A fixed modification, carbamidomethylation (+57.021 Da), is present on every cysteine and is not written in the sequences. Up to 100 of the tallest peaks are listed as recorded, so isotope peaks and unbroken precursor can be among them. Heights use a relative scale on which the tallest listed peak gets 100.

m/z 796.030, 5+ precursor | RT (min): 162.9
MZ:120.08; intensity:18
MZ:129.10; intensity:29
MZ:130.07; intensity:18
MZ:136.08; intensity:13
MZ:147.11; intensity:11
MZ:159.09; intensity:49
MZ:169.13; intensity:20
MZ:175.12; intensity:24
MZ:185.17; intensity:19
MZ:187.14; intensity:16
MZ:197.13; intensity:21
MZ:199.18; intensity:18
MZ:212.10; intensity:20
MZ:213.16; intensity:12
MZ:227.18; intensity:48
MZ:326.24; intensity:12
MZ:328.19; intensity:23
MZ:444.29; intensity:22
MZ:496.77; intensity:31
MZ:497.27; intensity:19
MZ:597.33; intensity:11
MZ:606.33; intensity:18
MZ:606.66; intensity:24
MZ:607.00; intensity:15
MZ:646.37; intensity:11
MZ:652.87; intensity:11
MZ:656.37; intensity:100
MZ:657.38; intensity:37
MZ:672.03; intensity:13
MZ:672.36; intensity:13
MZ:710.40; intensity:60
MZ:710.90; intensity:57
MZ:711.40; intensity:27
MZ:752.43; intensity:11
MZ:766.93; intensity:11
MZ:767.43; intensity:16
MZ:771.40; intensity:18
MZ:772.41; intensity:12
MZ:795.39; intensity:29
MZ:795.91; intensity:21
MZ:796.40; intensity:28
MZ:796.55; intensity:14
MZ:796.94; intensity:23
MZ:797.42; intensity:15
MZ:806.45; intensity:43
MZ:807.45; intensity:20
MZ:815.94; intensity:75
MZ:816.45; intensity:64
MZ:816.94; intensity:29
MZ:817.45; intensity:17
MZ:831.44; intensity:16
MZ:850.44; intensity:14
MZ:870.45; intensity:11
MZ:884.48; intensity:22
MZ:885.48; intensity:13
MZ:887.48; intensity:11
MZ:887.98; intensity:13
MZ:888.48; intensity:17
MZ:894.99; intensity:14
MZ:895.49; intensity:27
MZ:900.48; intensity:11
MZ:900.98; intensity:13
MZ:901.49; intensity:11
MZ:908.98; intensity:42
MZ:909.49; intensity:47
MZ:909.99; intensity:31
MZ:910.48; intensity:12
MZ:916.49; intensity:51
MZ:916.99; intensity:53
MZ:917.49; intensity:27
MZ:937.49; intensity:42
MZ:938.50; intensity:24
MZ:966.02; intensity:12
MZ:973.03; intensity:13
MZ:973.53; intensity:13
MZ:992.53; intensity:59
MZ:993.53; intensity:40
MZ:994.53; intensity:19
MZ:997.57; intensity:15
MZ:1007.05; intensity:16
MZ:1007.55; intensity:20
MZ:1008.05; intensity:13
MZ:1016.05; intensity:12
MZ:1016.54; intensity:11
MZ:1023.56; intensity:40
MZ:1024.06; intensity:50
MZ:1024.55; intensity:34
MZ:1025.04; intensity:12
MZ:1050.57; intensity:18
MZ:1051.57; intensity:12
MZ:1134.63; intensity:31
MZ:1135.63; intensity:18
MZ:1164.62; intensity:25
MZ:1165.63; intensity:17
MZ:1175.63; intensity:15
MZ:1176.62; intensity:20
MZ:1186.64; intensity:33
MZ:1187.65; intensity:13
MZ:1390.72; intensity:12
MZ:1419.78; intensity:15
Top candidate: KIELFGRPHNVQPNWITLGNQLDGIHLLDPDVVAR at M+1
Est. probability: 90%
Calculated monoisotopic mass: 3974.1279 Da
Backbone bonds with an ion: 18 of 34
Protein: N(6)-adenosine-methyltransferase catalytic subunit METTL3 (METTL3, Q86U44)
Precursor neutral mass: 3975.114 Da (M+1 peak)
Peak labels:
175.12  y1+
444.29  y4+
656.37  y6+
771.40  y7+
884.48  y8+
997.57  y9+
1134.63  y10+
652.87  y12++
766.93  y14++
887.98  y16++
916.49  y17++
973.03  y18++
1023.56  y19++
895.49  y24+++
1164.62  y31+++
646.37  b11++
1419.78  b12+
710.40  b12++
815.94  b14++
908.98  b15++
606.33  b15+++
1016.05  b17++
1175.63  b10-NH3+
900.48  b15-NH3++
1007.05  b17-H2O++
199.18  LL-CO internal
212.10  PN internal
227.18  LL internal
120.08  imm F
159.09  imm W
606.66  b15+++ iso1
607.00  b15+++ iso2
657.38  y6+ iso1
710.90  b12++ iso1
711.40  b12++ iso2
767.43  y14++ iso1
816.45  b14++ iso1
816.94  b14++ iso2
817.45  b14++ iso3
885.48  y8+ iso1
888.48  y16++ iso1
900.98  b15-NH3++ iso1
901.49  b15-NH3++ iso2
909.49  b15++ iso1
909.99  b15++ iso2
910.48  b15++ iso3
916.99  y17++ iso1
917.49  y17++ iso2
973.53  y18++ iso1
1007.55  b17-H2O++ iso1
1008.05  b17-H2O++ iso2
1016.54  b17++ iso1
1024.06  y19++ iso1
1024.55  y19++ iso2
1135.63  y10+ iso1

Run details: The sample was taken from Homo sapiens. Conditions of this sample: run type: fraction series; strain: HEK293; material: cells; dose: 250 µg peptide; fraction: 05. Proteolysis: trypsin. Dissociation method: HCD.